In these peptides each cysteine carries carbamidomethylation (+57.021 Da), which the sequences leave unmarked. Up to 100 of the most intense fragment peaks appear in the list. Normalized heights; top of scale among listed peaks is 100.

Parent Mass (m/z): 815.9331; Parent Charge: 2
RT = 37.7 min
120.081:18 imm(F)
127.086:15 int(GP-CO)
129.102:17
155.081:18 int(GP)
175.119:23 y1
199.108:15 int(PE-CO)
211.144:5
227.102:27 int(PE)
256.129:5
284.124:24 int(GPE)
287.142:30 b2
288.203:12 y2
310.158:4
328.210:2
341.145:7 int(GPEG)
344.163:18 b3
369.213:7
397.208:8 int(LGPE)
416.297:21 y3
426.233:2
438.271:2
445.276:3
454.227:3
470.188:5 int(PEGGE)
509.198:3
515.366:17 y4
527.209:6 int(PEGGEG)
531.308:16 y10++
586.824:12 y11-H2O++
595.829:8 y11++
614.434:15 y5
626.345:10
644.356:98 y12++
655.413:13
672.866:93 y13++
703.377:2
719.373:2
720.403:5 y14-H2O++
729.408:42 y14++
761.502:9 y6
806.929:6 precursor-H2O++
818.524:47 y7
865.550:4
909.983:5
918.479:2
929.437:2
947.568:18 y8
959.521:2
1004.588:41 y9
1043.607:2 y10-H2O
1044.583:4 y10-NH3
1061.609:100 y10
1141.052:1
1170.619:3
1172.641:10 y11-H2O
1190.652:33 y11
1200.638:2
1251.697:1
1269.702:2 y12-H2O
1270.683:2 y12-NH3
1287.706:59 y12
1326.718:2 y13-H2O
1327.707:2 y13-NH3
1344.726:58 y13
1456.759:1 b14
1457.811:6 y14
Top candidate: [+42.0106]-MLGPEGGEGFVVKLR
Estimated confidence: secure, 99%
Modified residues: acetylation on the N-terminus | Formula: C73H119N19O21S | Calculated mass: 1629.8549 Da | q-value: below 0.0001 | Protein match: Heterogeneous nuclear ribonucleoprotein F (HNRNPF, P52597) | Location: 2-16 | Residues the ladder does not order: none

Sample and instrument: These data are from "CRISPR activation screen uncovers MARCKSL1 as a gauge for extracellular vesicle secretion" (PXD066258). The sample is from Homo sapiens. Proteins were cut into peptides with trypsin. Fragmentation was done with HCD.